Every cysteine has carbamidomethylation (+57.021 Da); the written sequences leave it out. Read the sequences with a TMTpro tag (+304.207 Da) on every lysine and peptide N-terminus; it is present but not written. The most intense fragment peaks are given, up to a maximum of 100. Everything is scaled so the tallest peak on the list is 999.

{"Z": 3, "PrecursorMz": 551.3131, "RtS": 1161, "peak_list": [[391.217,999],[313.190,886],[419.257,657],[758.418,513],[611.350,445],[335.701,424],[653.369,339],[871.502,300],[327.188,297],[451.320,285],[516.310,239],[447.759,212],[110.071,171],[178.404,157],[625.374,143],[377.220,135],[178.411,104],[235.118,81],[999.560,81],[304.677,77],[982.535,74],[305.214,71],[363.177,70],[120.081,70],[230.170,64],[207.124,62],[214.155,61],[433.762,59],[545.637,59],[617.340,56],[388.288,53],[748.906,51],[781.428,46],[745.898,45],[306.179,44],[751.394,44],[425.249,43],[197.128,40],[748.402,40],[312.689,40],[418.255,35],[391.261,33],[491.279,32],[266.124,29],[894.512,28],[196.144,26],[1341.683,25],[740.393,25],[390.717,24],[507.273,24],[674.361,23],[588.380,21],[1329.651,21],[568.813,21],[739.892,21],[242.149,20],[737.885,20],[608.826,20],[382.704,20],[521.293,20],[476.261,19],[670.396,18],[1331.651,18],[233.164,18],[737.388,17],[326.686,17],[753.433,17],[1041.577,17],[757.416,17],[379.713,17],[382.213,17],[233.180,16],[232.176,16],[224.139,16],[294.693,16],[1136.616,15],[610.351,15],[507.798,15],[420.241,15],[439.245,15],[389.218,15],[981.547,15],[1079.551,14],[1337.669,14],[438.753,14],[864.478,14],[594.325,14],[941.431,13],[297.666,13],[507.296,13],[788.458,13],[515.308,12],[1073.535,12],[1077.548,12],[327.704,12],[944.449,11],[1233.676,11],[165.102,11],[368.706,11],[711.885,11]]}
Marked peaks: 451.320: y(1) | 611.350: y(2) | 306.179: y(2)++ | 758.418: y(3) | 379.713: y(3)++ | 871.502: y(4) | 999.560: y(5) | 1136.616: y(6) | 568.813: y(6)++ | 1233.676: y(7) | 617.340: y(7)++ | 419.257: b(1) | 516.310: b(2) | 653.369: b(3) | 327.188: b(3)++ | 781.428: b(4) | 391.217: b(4)++ | 894.512: b(5) | 447.759: b(5)++ | 1041.577: b(6) | 521.293: b(6)++ | 594.325: y(2)-NH3 | 297.666: y(2)-NH3++ | 982.535: y(5)-NH3 | 608.826: y(7)-NH3++ | 382.213: b(4)-H2O++ | 382.704: b(4)-NH3++ | 438.753: b(5)-H2O++ | 439.245: b(5)-NH3++ | 391.261: a(1) | 625.374: a(3) | 753.433: a(4) | 545.637: p-NH3+++ | 207.124: int. PH-CO | 214.155: int. QL-CO | 235.118: int. PH | 242.149: int. QL | 266.124: int. HQ | 363.177: int. PHQ | 389.218: int. QLF | 476.261: int. PHQL | 110.071: imm. H | 120.081: imm. F | 305.214: whole tag
Interpretation: NPHQLFCK (prob. 0.99)
Formula: C62[13C]14H120N16[15N]4O18S
Theoretical neutral mass: 1650.9161 Da
Mass error: +0.8 ppm
Matched intensity: 66%
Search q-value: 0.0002
Precursor neutral mass: 1650.917 Da

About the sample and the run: Sample species: Homo sapiens. Digestion was done with trypsin. Mass spectrometer: Orbitrap Fusion Lumos. Fragmentation method: HCD.